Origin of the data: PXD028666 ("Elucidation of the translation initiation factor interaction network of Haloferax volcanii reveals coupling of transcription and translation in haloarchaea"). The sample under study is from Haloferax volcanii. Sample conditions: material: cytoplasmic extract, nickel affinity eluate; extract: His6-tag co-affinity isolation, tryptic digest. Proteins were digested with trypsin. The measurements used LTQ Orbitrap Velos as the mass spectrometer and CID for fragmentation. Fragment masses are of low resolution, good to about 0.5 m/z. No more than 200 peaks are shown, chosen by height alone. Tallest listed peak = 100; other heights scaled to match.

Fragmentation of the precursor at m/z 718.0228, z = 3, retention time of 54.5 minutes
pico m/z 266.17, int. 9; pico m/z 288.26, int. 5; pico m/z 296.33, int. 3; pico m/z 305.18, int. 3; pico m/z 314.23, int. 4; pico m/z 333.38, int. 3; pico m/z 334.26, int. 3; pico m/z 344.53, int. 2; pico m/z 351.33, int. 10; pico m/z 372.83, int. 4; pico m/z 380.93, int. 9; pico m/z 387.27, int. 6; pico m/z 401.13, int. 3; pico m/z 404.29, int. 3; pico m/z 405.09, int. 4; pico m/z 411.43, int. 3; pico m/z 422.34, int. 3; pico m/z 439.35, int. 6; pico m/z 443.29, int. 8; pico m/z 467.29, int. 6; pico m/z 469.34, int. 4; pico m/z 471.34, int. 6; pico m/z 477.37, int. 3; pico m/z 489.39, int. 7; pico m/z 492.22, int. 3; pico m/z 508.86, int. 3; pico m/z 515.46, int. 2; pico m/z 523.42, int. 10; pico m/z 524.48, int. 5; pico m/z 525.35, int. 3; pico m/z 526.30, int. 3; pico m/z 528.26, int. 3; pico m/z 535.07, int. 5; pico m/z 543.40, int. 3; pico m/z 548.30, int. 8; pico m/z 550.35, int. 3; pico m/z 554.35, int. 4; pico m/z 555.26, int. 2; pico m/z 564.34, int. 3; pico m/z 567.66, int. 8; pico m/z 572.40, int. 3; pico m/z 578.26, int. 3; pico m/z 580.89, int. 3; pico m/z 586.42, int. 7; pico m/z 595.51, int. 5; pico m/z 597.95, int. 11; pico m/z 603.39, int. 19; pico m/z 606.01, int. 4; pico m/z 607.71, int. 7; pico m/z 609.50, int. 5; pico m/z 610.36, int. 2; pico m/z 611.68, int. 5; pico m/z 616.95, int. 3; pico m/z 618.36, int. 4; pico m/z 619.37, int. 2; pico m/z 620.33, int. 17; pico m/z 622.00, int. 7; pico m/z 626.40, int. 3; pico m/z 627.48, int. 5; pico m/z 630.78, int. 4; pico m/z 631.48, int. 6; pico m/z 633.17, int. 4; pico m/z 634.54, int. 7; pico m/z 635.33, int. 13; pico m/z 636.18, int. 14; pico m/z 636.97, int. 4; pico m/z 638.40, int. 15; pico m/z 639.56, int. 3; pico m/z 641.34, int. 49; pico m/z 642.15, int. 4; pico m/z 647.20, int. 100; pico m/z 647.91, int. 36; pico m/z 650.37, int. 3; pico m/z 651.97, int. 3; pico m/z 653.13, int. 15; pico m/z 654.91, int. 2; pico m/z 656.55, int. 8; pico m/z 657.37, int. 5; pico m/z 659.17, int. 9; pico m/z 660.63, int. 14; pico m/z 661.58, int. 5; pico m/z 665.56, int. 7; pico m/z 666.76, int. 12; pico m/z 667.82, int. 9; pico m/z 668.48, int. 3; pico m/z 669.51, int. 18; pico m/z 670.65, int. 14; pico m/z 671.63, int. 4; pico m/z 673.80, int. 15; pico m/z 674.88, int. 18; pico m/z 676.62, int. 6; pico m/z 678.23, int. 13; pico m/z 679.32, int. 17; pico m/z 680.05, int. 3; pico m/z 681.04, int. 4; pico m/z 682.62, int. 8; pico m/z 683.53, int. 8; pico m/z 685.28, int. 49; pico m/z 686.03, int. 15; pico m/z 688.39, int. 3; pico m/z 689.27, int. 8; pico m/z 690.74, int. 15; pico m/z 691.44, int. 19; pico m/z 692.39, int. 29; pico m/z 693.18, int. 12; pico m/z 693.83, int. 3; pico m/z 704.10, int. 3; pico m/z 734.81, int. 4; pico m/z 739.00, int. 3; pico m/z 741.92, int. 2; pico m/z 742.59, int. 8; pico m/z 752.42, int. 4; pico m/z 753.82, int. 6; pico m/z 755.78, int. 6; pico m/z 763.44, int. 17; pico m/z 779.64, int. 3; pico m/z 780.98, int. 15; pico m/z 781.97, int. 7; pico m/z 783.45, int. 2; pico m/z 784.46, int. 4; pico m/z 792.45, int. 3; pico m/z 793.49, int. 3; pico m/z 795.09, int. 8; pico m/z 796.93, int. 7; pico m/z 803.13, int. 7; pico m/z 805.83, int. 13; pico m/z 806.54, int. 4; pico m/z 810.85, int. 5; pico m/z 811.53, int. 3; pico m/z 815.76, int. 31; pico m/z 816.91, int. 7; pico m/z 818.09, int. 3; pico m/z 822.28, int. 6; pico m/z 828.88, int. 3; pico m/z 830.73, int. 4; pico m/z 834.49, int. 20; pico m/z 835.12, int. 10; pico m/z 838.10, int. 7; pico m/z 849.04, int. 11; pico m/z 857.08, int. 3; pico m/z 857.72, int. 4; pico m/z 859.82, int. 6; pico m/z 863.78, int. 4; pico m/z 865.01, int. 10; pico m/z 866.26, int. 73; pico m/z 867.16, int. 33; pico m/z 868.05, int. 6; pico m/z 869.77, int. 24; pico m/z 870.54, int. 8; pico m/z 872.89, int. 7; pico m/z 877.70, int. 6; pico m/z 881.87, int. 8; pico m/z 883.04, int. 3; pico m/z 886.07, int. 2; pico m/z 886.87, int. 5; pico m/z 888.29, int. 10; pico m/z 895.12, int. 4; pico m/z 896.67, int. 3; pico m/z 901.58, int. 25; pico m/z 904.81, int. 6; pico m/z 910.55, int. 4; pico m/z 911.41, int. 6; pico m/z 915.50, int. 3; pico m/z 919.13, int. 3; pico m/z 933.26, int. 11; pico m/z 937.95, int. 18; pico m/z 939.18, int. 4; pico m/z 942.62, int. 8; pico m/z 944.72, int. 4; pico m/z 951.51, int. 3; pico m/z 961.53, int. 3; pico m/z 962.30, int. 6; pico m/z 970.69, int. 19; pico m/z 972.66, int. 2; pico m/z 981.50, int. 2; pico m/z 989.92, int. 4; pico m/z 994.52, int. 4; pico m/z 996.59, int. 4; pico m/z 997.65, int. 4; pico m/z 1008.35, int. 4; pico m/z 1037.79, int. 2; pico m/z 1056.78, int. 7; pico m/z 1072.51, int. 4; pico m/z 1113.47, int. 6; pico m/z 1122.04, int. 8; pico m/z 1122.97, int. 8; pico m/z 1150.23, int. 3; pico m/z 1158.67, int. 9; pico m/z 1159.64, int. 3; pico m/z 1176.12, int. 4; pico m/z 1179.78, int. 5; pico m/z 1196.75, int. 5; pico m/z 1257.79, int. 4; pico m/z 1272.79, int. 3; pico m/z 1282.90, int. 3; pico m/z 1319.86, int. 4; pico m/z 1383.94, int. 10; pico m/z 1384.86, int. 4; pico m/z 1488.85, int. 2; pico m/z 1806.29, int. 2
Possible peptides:
- VNHATFVPETDAYRGM[+15.9949]ISK	85%
- other	15%
Mods: oxidation on M16 | Explained intensity: 22% | Bond coverage: 7 of 18 | Precursor neutral mass: 2151.047 Da
Peak labels:
351.33 b3
422.34 b4
523.42 b5
524.48 b5 13C
647.20 y17^3+
669.51 b18^3+
685.28 y18^3+
692.39 y12^2+
815.76 y14^2+
866.26 y15^2+ or b8
901.58 y16^2+